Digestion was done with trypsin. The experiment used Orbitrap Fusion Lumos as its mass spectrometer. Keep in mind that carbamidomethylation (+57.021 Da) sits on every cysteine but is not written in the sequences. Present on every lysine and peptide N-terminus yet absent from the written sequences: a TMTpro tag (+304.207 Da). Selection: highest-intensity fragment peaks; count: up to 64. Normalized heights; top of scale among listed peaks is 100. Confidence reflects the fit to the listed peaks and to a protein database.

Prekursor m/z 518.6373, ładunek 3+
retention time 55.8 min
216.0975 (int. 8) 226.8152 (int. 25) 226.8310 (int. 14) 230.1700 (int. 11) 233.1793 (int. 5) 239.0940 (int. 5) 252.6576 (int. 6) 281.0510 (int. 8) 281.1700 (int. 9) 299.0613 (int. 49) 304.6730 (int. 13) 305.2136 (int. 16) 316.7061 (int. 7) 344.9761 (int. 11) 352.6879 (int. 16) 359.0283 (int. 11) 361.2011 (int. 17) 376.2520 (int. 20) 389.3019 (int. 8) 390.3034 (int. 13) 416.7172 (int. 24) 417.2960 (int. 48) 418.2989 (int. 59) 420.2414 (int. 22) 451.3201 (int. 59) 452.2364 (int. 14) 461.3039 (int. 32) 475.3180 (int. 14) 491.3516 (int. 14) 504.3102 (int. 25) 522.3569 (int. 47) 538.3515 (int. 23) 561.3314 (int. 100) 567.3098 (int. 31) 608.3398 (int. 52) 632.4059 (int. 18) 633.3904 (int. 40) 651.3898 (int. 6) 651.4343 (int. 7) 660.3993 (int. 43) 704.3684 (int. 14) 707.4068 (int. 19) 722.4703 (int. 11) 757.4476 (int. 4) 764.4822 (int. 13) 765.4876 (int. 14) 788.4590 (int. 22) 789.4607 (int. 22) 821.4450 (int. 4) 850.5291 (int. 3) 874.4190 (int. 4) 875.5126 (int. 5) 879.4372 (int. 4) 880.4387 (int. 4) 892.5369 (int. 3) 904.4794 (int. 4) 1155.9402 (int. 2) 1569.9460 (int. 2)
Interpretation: N[Deamidated]FHQALSK
Probability: 99%
Chemical formula: C58[13C]14H114N14[15N]4O19
Error: +2.7 ppm
Bond coverage: 7 of 7
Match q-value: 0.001
Neutral mass: 1552.890 Da
Order not shown by the fragments: none
Peak annotations:
* 451.32 = y1
* 567.31 = b2
* 416.72 = b4 2+
* 538.35 = y2
* 420.24 = b1
* 305.21 = whole tag
* 352.69 = b3 2+
* 704.37 = b3
* 452.24 = b5 2+
* 722.47 = y4
* 651.43 = y3
* 850.53 = y5